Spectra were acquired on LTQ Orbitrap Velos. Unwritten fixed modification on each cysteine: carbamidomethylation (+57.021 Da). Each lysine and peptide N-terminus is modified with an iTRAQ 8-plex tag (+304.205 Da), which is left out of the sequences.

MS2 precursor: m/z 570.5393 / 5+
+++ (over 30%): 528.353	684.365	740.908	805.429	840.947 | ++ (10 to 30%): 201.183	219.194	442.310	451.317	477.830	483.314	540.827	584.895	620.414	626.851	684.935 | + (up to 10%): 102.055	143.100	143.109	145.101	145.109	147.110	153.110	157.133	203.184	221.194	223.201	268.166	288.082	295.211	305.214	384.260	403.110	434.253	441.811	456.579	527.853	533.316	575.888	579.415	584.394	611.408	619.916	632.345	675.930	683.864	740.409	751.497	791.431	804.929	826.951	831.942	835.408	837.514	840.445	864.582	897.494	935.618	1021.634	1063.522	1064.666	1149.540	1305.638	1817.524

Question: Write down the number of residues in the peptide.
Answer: The peptide is 15 residues long.

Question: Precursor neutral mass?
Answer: 2847.660 Da = 5 × (m/z − 1.00728).

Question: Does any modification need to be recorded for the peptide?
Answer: No modifications to list.

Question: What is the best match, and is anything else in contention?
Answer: EVKDGDDLEALTAKK, secure, 99%

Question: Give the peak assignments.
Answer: {"immonium E": 102.055, "internal-DGD": 288.082, "y2^3": 295.211, "cleaved tag": 305.214, "internal-DGDD": 403.110, "b1": 434.253, "y2^2": 442.310, "y1": 451.317, "y3^2": 477.830, "b3^2": 483.314, "y4^2": 528.353, "b4^2": 540.827, "y5-H2O^2": 575.888, "y5^2": 584.895, "y6-H2O^2": 611.408, "y6^2": 620.414, "b6^2": 626.851, "y7-H2O^2": 675.930, "b7^2": 684.365, "y7^2": 684.935, "b8^2": 740.908, "b9^2": 805.429, "b10-H2O^2": 831.942, "b10^2": 840.947, "b11^2": 897.494}